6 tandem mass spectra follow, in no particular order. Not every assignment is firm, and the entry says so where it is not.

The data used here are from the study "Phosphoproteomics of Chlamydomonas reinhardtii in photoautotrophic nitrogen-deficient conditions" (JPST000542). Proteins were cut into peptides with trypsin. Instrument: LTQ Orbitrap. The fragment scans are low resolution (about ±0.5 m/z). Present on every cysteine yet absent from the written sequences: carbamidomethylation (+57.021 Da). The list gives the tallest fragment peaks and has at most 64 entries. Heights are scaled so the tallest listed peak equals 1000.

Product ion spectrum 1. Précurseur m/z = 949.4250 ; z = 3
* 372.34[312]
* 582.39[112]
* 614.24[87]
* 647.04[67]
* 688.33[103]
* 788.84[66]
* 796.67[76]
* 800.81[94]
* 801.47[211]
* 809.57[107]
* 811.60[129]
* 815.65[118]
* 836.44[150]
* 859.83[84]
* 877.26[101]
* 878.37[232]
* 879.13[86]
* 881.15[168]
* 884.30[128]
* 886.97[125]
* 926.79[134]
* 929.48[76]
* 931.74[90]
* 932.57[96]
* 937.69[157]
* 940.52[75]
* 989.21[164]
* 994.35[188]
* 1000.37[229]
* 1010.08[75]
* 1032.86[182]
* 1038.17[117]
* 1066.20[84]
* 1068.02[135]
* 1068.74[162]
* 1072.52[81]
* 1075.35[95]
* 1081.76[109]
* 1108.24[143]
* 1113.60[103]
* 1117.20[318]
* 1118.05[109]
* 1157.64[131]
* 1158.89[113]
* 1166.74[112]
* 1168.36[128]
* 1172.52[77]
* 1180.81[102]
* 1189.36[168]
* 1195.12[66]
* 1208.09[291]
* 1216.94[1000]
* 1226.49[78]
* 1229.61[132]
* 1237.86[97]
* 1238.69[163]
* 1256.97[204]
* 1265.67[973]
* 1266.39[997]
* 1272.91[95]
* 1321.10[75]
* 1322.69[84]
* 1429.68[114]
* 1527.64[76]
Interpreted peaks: y4 372.34 | y6 582.39 | b6 614.24 | b15++ 788.84 | b16-H3PO4++ 796.67 | a9 801.47 | y9-H3PO4 809.57 | b16-H2O++ 836.44 | y17-H3PO4++ 877.26 | b17-H3PO4++ 878.37 | y25+++ 886.97 | y19-H3PO4++ 989.21 | y10 994.35 | y20-H3PO4++ 1032.86 | y19++ 1038.17 | y20++ 1081.76 | y21-H2O++ 1108.24 | y21++ 1117.20 | y11 1157.64 | y22++ 1166.74 | y23-H3PO4++ 1168.36 | b23-H3PO4++ 1189.36 | y23++ or y24-H3PO4++ 1216.94 | b24-H3PO4++ 1237.86 | y24++ 1265.67
Potential peptides:
  TSQPTVASGS(ph)ISHQDLYSGST(ph)PLPAGK (prob. 0.40)
  TSQPTVASGSIS(ph)HQDLYSGST(ph)PLPAGK (prob. 0.15)
  TSQPTVASGS(ph)ISHQDLYSGS(ph)TPLPAGK (prob. 0.15)
  TSQPTVASGSIS(ph)HQDLYSGS(ph)TPLPAGK (prob. 0.05)
  none of these (prob. 0.25)
Positional isomers that this scan does not fully resolve.
Precursor neutral mass: 2845.253 Da

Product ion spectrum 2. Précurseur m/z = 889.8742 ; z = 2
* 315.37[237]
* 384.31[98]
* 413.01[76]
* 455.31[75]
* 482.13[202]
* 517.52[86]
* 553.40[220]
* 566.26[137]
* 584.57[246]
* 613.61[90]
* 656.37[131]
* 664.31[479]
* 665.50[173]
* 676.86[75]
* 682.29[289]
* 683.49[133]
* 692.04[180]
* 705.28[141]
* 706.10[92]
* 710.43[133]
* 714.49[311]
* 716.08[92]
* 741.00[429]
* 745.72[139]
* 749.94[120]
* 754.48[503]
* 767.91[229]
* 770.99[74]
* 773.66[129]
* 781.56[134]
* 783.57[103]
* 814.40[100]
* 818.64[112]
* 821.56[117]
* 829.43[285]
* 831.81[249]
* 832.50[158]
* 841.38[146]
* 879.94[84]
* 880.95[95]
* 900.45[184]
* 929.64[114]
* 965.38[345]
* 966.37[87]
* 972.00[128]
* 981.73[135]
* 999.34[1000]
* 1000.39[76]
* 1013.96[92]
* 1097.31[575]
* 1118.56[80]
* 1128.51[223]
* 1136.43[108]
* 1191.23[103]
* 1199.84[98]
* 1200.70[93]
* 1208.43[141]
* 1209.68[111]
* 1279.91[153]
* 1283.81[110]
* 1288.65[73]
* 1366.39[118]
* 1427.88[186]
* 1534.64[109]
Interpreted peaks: y3 315.37 | y4-H3PO4 384.31 | y5-H3PO4 455.31 | y4 482.13 | y5 553.40 | y6-H2O 664.31 | y6-H2O isotope 665.50 | y13-H3PO4++ 676.86 | y6 682.29 | y15-H3PO4++ 741.00 | y14++ or y8-H3PO4 754.48 | b8 814.40 | b9-H3PO4 829.43 | parent-H2O++ 880.95 | b10-H3PO4 900.45 | y9 965.38 | y9 isotope 966.37 | b11-H3PO4 999.34 | b11-H3PO4 isotope 1000.39 | b11 1097.31 | y11-H2O 1118.56 | b12-H3PO4 1128.51 | y11 1136.43 | b12-H2O 1208.43 | b16-H3PO4 1534.64
Potential peptides:
  SLAGS(ph)M(ox)GNLAVEAS(ph)PAK (prob. 0.70)
  S(ph)LAGSM(ox)GNLAVEAS(ph)PAK (prob. 0.25)
Positional isomers that this scan does not fully resolve.
Precursor neutral mass: 1777.734 Da

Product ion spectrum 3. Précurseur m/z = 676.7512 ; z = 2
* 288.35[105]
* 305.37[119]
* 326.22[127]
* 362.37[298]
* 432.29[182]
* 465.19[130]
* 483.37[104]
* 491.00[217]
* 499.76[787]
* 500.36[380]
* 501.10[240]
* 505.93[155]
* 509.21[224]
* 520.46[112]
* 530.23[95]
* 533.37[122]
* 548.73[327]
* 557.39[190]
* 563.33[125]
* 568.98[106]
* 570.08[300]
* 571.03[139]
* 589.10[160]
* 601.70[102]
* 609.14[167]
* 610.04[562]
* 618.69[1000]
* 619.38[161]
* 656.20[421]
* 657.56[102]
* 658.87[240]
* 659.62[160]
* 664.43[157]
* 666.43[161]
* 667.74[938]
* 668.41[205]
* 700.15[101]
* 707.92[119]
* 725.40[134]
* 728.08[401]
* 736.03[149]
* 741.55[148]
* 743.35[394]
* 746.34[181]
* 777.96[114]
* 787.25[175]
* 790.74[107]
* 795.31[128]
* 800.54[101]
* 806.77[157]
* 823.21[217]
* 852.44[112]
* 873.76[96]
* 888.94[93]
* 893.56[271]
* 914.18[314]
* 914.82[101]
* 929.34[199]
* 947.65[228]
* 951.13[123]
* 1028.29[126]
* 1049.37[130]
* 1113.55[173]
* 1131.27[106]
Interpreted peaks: y5 509.21 | b5 530.23 | y10-H3PO4++ 548.73 | y6 656.20 | parent-H2O++ 667.74 | y7-H3PO4 725.40 | y7 823.21 | y9-H3PO4 929.34 | b10-H2O 1131.27
Potential peptides:
  TGS(ph)GFS(ph)FFGTGK (prob. 0.65)
  T(ph)GSGFS(ph)FFGTGK (prob. 0.20)
  T(ph)GS(ph)GFSFFGTGK (prob. 0.05)
Positional isomers that this scan does not fully resolve.
Precursor neutral mass: 1351.488 Da

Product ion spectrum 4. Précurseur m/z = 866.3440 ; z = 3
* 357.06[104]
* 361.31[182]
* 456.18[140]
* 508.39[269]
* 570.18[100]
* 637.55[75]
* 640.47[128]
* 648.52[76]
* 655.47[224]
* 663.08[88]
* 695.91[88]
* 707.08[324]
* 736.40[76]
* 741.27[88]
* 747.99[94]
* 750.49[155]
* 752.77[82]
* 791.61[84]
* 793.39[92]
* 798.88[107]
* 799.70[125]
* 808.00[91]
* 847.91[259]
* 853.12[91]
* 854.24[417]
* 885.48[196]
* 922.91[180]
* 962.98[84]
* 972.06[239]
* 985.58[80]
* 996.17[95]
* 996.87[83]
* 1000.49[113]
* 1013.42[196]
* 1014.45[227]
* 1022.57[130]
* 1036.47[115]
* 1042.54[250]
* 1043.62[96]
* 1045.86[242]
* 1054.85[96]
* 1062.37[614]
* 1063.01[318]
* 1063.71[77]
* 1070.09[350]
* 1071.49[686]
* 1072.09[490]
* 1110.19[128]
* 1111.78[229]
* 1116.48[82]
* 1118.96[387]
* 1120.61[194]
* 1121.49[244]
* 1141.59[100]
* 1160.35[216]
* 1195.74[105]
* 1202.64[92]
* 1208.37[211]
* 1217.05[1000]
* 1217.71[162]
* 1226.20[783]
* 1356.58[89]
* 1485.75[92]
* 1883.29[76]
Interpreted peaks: y3 361.31 | b5 456.18 | y4 508.39 | y5-H2O 637.55 | y5 655.47 | b17-H3PO4++ 707.08 | b18-H3PO4++ 750.49 | b18++ 799.70 | b19-H3PO4++ 808.00 | b19-H2O++ 847.91 | y7 885.48 | b21-H3PO4++ 922.91 | b21-H2O++ 962.98 | b21++ 972.06 | y8 1000.49 | y19++ 1014.45 | y21-H3PO4++ 1022.57 | b22-H2O++ 1036.47 | b13 1042.54 | b13 isotope 1043.62 | b22++ 1045.86 | y21-H2O++ 1062.37 | b23-H3PO4++ 1070.09 | y21++ 1071.49 | b23-H2O++ 1110.19 | b23++ 1118.96 | b24-H3PO4++ 1120.61 | y10 1202.64 | b25-H2O++ 1217.05 | b25++ 1226.20
Potential peptides:
  GLGEVGGGGGGEDGS(ph)EDSDDDFFTLK (prob. 0.80)
  GLGEVGGGGGGEDGSEDS(ph)DDDFFTLK (prob. 0.10)
Positional isomers that this scan does not fully resolve.
Precursor neutral mass: 2596.010 Da

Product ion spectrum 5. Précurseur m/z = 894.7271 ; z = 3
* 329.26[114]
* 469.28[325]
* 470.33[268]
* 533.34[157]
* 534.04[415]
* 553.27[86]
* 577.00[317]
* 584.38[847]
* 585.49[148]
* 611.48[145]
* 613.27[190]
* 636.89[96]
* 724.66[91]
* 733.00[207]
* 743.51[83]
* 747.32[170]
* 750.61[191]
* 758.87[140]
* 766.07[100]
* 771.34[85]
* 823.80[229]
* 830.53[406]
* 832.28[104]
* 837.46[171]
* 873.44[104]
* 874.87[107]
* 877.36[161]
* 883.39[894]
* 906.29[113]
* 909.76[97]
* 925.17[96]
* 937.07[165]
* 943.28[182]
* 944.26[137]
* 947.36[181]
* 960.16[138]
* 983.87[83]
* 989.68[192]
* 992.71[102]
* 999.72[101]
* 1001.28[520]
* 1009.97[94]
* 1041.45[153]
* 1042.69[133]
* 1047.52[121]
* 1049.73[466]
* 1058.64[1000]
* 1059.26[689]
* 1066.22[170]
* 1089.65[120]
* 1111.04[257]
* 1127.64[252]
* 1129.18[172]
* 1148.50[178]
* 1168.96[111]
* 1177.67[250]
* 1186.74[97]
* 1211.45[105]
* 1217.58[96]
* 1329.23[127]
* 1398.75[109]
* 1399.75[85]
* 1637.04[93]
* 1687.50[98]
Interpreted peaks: y3 329.26 | b5-H3PO4 469.28 | y12++ 533.34 | y13++ 577.00 | y6 584.38 | y6 isotope 585.49 | b7-H2O 747.32 | b16++ 766.07 | b19-H3PO4++ 837.46 | b19-H2O++ 877.36 | b22-H3PO4++ 937.07 | b23-H3PO4++ 1001.28 | y23++ 1009.97 | y12-H2O 1047.52 | b24-H3PO4++ or b23++ 1049.73 | y24++ 1058.64 | b24-H2O++ 1089.65 | b26++ 1177.67
Potential peptides:
  RS(ph)GSVPTT(ph)PGGTASGGSPGAAGQPGTPGR (prob. 0.20)
  RSGS(ph)VPTT(ph)PGGTASGGSPGAAGQPGTPGR (prob. 0.15)
  RS(ph)GSVPTTPGGTASGGS(ph)PGAAGQPGTPGR (prob. 0.15)
  RSGS(ph)VPTTPGGTASGGS(ph)PGAAGQPGTPGR (prob. 0.10)
  none of these (prob. 0.40)
Positional isomers that this scan does not fully resolve.
Precursor neutral mass: 2681.159 Da

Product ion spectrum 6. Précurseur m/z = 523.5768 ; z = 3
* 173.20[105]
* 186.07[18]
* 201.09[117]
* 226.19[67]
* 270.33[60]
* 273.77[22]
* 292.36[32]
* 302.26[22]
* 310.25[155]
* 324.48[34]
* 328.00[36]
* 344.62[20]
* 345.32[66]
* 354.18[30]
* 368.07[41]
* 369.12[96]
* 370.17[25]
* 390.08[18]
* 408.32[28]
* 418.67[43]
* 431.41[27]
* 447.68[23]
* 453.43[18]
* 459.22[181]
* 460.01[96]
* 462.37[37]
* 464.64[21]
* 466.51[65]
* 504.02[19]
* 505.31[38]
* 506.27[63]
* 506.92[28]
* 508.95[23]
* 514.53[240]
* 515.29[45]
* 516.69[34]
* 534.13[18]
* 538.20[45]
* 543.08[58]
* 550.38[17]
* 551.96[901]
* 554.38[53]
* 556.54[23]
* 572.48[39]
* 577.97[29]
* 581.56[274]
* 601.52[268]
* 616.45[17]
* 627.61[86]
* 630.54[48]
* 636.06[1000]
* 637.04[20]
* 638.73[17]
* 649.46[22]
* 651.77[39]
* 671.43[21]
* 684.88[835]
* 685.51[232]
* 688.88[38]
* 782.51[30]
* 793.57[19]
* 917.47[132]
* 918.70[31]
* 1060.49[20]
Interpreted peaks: a2 173.20 | b2 201.09 | y2 310.25 | b3 368.07 | b4-H3PO4 369.12 | b4-H3PO4 isotope 370.17 | y7++ 459.22 | b5-H2O 506.27 | y8-H2O++ 514.53 | b10-H3PO4++ 516.69 | y9++ 551.96 | b6-H3PO4 554.38 | b11-H3PO4++ 581.56 | y10++ 601.52 | b11++ 630.54 | y11-H3PO4++ 636.06 | y5-H2O 671.43 | y11++ 684.88 | b8-H3PO4 782.51 | y7 917.47
Potential peptides:
  SLS(ph)VGQPMHIEYK (prob. 0.99)
Precursor neutral mass: 1567.709 Da